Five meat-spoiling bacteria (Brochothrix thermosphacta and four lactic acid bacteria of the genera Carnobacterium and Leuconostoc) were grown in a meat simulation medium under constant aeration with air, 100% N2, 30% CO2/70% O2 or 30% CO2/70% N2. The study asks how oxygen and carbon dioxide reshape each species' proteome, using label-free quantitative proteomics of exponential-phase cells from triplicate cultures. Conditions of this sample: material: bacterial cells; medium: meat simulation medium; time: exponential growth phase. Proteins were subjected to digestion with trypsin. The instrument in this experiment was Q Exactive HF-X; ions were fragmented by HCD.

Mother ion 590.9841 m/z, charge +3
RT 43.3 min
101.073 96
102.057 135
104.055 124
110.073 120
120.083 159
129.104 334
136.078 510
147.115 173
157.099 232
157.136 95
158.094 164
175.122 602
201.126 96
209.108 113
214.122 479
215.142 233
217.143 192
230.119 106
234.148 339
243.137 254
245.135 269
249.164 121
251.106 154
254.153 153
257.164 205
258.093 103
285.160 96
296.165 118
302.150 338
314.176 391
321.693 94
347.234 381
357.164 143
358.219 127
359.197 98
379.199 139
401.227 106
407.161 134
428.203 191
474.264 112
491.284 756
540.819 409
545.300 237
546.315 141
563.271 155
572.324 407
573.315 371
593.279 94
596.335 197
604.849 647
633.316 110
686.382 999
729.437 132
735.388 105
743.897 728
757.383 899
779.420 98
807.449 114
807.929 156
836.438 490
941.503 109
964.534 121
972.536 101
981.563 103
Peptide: VGGAN(+0.98)YQVPIEVRPDR
Reliability: very high, 99%
Mods: deamidation on N5 | Theoretical neutral mass: 1769.9060 Da | Bond coverage: 10 of 15 | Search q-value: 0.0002 | From protein: Small ribosomal subunit protein uS7 (rpsG, A0A1D2LJ94) | Protein positions: 80-95 | Species: Brochothrix thermosphacta | Observed mass: 1769.930 Da | Residues the ladder does not order: P9-E11, V12-D15
Marked peaks:
175.122 → y1
321.693 → y5(2+)
981.563 → y8
491.284 → y8(2+)
540.819 → y9(2+)
604.849 → y10(2+)
686.382 → y11(2+)
743.897 → y12(2+)
779.420 → y13(2+)
807.929 → y14(2+)
836.438 → y15(2+)
157.099 → b2
214.122 → b3
285.160 → b4
158.094 → y1-NH3
964.534 → y8-NH3
596.335 → y10-NH3(2+)
735.388 → y12-NH3(2+)
129.104 → a2
257.164 → a4
215.142 → internal IE-CO
243.137 → internal IE
407.161 → internal N(+0.98)YQ
101.073 → imm. Q
102.057 → imm. E
136.078 → imm. Y